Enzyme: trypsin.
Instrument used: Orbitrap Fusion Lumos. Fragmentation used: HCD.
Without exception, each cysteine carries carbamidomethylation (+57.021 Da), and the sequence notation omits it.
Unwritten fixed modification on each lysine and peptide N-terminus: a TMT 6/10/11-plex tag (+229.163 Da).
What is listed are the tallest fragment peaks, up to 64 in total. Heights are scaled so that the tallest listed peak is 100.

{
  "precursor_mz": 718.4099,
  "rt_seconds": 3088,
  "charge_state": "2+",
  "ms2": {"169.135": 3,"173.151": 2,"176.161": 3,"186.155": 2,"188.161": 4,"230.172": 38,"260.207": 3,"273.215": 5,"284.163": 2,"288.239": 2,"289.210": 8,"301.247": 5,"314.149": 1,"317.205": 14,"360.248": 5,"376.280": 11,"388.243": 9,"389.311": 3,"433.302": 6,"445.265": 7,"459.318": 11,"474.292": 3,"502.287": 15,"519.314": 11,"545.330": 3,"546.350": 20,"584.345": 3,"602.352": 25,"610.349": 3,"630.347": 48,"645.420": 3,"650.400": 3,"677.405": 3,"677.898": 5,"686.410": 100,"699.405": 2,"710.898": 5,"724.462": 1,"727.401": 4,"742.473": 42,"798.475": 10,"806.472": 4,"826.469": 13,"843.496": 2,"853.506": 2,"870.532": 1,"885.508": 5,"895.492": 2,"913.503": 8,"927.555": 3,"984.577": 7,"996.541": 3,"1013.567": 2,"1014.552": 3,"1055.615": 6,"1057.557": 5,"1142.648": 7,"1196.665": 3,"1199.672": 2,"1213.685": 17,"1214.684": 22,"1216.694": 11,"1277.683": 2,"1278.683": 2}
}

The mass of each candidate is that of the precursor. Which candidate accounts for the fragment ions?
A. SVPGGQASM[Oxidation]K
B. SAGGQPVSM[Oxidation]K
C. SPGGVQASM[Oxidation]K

Option B. Matched b and y ions per candidate: 5 for A, 11 for B and 5 for C.

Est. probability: 0.99
Annotation: 230.172 is tag ion; 284.163 is PVS internal; 289.210 is a1; 314.149 is AGGQ internal; 317.205 is b1; 360.248 is a2; 376.280 is y1; 388.243 is b2; 445.265 is b3; 459.318 is y2-CH4SO; 474.292 is a4; 502.287 is b4; 546.350 is y3-CH4SO; 602.352 is a5; 610.349 is y3; 630.347 is b5; 645.420 is y4-CH4SO; 686.410 is parent-CH4SO++; 699.405 is a6; 727.401 is b6; 742.473 is y5-CH4SO; 798.475 is a7; 806.472 is y5; 826.469 is b7; 870.532 is y6-CH4SO; 885.508 is a8; 895.492 is b8-H2O; 913.503 is b8; 927.555 is y7-CH4SO; 984.577 is y8-CH4SO; 996.541 is b9-CH4SO; 1055.615 is y9-CH4SO